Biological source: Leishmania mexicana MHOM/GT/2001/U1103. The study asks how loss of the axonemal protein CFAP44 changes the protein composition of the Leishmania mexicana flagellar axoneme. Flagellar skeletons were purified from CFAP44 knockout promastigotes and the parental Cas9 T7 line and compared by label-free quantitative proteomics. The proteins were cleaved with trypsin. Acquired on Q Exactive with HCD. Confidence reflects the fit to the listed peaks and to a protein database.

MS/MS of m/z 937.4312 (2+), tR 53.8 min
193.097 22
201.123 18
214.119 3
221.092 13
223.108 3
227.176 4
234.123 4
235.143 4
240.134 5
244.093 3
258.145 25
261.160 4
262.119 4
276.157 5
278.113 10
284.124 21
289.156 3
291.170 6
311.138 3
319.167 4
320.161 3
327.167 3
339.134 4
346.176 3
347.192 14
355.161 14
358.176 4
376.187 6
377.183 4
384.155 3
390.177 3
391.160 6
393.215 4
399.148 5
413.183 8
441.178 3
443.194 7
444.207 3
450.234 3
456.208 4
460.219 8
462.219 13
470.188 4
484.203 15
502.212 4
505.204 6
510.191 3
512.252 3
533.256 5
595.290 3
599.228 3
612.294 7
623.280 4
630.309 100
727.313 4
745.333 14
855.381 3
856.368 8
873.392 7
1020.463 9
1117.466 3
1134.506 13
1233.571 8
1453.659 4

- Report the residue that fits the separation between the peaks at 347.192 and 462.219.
  Gap: 115.027 | Match: aspartate (D) | Residue mass: 115.027

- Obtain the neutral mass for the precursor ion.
  Result 1872.848 Da; calc: (m/z − 1.00728) × 2.

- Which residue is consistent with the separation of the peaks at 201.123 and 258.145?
  Here the gap is 57.022, a match for glycine (G) with its residue mass of 57.021.

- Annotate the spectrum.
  [(193.097, "GY-28 internal"), (201.123, "b2"), (214.119, "VN internal"), (221.092, "GY internal"), (234.123, "NF-28 internal"), (240.134, "b3-18"), (244.093, "QD internal"), (258.145, "b3"), (262.119, "NF internal"), (276.157, "y2"), (278.113, "GYG internal"), (284.124, "DPA internal"), (320.161, "GYV internal"), (347.192, "y3"), (355.161, "PADA internal"), (377.183, "YVN internal"), (384.155, "YGY internal"), (390.177, "NFQ internal"), (391.160, "FQD internal"), (399.148, "DPAD internal"), (441.178, "GYGY internal"), (444.207, "y4-18"), (460.219, "b5-18"), (462.219, "y4"), (484.203, "PADAE internal"), (505.204, "NFQD internal"), (533.256, "y5"), (612.294, "y6-18"), (623.280, "b6-18"), (630.309, "y6"), (745.333, "y7"), (855.381, "y8-18"), (856.368, "y8-17"), (873.392, "y8"), (1020.463, "y9"), (1134.506, "y10"), (1233.571, "y11"), (1453.659, "y13")]

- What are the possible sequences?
  SLGYGYVNFQDPADAEK
Assignment confidence: high
Lower-ranked matches: nothing close